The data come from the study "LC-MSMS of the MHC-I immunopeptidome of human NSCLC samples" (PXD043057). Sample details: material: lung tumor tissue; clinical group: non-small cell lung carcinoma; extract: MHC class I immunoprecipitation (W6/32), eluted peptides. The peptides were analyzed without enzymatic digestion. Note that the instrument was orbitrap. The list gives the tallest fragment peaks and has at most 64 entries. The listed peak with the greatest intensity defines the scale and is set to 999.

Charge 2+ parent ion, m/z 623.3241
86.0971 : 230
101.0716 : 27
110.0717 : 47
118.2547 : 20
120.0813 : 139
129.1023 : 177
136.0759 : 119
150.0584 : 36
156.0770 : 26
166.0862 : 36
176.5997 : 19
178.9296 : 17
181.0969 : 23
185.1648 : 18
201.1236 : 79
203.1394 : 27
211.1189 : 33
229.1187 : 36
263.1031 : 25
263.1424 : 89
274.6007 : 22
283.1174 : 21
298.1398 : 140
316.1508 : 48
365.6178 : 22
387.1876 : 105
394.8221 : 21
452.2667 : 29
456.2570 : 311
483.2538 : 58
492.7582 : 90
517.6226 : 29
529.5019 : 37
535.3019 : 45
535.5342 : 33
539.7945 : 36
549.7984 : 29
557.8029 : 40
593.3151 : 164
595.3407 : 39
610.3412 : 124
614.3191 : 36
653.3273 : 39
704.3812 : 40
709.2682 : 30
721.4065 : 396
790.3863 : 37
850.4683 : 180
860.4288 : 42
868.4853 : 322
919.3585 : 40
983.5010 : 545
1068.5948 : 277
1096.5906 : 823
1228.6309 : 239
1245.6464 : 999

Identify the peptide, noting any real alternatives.
#1 ARLDHKFDLM (high, 99%)

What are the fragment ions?
86.0971 L/I immonium; 110.0717 H immonium; 120.0813 F immonium; 150.0584 y1; 201.1236 internal-LD-CO; 211.1189 b2-NH3; 229.1187 internal-LD; 263.1031 internal-FD; 263.1424 y2; 387.1876 y6-NH3²⁺; 456.2570 b4; 483.2538 b8-H2O²⁺; 539.7945 b9-H2O²⁺; 593.3151 b5; 614.3191 p-H2O²⁺; 653.3273 y5; 704.3812 b6-NH3; 721.4065 b6; 790.3863 y6; 850.4683 b7-H2O; 868.4853 b7; 983.5010 b8; 1068.5948 a9; 1096.5906 b9; 1245.6464 p

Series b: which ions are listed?
b4, b5, b6, b7, b8 and b9.

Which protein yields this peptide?
Tubulin alpha chain-like 3 (TUBAL3, A6NHL2), residues 396 to 405 (not unique: other genes encoding it, 6).

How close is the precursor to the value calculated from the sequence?
Error in ppm: +0.1 (calculated m/z 623.3241).

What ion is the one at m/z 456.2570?
Peak m/z 456.2570 -> b4: the first 4 residues (ARLD), charge 1+.